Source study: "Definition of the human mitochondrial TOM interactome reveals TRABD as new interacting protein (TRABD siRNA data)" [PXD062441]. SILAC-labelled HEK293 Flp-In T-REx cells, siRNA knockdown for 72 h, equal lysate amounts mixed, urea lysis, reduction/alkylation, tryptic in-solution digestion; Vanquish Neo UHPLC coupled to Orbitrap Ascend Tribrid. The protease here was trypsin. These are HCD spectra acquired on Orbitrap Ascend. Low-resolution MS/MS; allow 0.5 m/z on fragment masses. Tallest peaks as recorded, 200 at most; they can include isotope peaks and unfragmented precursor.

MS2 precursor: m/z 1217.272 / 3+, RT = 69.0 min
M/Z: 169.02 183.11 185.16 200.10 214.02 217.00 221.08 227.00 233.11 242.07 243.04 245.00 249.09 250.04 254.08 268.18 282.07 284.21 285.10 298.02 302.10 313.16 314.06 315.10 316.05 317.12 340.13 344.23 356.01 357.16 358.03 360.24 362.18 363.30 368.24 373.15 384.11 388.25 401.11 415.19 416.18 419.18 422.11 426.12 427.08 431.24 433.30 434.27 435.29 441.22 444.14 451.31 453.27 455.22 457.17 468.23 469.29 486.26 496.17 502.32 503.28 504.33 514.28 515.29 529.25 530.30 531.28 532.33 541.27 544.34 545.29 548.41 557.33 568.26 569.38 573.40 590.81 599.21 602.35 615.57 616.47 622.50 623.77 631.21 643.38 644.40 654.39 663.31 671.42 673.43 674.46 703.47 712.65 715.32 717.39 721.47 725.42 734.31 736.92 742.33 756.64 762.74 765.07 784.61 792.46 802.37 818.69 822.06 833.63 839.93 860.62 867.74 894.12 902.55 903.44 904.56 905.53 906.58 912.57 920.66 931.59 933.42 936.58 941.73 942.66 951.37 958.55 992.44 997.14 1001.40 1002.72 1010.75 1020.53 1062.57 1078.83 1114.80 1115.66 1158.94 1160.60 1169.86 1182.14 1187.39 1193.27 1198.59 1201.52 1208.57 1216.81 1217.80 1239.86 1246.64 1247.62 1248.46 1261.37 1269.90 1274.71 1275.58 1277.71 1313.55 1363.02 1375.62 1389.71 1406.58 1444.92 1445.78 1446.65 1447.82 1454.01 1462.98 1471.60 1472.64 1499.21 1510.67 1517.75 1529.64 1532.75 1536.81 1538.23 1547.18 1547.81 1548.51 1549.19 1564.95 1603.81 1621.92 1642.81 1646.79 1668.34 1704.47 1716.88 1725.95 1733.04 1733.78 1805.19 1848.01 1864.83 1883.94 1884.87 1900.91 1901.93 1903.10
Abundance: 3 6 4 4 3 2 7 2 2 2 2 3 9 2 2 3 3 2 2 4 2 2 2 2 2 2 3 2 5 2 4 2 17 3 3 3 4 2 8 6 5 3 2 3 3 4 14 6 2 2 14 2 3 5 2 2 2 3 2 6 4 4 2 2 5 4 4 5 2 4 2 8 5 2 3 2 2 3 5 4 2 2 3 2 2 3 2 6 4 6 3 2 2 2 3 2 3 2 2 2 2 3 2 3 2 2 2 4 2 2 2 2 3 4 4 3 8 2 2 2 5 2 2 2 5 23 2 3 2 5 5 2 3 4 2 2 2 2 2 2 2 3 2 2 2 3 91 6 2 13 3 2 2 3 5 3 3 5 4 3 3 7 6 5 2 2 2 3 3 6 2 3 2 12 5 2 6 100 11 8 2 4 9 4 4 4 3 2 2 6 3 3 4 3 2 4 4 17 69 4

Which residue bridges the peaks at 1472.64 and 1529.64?
The peaks are 57.00 apart, matching glycine (G) with residue mass 57.02.

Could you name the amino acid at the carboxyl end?
Arginine (R)

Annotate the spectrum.
1547.18 is y28^2; 444.14 is b4; 1246.64 is y10; 1529.64 is y13; 1603.81 is b15 or y29^2; 905.53 is y7; 1472.64 is y12; 183.11 is b2-17; 663.31 is y5; 557.33 is b5; 185.16 is y1; 531.28 is y4-17; 200.10 is b2; 725.42 is b7; 427.08 is b4-17; 1247.62 is y10 13C; 1375.62 is y11; 1020.53 is y8; 1668.34 is y30^2; 426.12 is b4-18; 1277.71 is b12; 906.58 is y7 13C; 315.10 is b3

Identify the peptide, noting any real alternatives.
AQDEIPALSVSR[+10.0083]PQTGLSFLGPEPEDLEDLYSR[+10.0083]
How sure: 0.99

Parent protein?
26S proteasome regulatory subunit 6B (PSMC4, P43686), residues 11 to 43.

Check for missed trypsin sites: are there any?
No.

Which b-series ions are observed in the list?
b2, b3, b4, b5, b7 and b12.